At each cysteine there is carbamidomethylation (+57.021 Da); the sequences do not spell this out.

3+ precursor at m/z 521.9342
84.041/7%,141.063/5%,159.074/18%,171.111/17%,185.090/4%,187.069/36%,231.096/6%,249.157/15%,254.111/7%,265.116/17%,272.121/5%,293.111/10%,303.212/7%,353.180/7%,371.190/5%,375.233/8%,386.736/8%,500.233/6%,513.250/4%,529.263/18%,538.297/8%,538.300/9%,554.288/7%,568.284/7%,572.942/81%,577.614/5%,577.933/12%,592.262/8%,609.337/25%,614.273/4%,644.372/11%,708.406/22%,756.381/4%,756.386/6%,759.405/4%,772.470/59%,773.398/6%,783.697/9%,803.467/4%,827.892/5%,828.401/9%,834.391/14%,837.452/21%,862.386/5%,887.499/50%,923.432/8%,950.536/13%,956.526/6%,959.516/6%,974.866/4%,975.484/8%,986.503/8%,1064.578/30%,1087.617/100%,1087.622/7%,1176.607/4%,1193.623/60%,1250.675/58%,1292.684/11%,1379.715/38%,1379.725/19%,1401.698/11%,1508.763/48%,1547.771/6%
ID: SPSVENLEVAYISR
Posterior probability: 90%
Could also be: -
Formula: C68H110N18O24
Calculated monoisotopic mass: 1562.7940 Da
Precursor error: -8.5 ppm
Matched intensity: 27%
Cleavages seen: 10 of 13
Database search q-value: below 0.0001
Protein match: 50S ribosomal protein L3 (CPM_1570, A0A1N5W1G5)
Position in protein: 310-323
Precursor neutral mass: 1562.781 Da
Ion assignments:
185.09: b2
254.11: b3-H2O
272.12: b3
353.18: b4-H2O
371.19: b4
375.23: y3
500.23: b5
538.30: y4
609.34: y5
614.27: b6
708.41: y6
837.45: y7
950.54: y8
1064.58: y9
1176.61: y10-NH3
1193.62: y10
1292.68: y11
1379.72: y12

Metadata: The sample was sourced from Cuniculiplasma divulgatum. Sample details: strain: S5 (JCM 30642T); material: cells; medium: modified DSMZ medium 88. The proteins were cleaved with trypsin.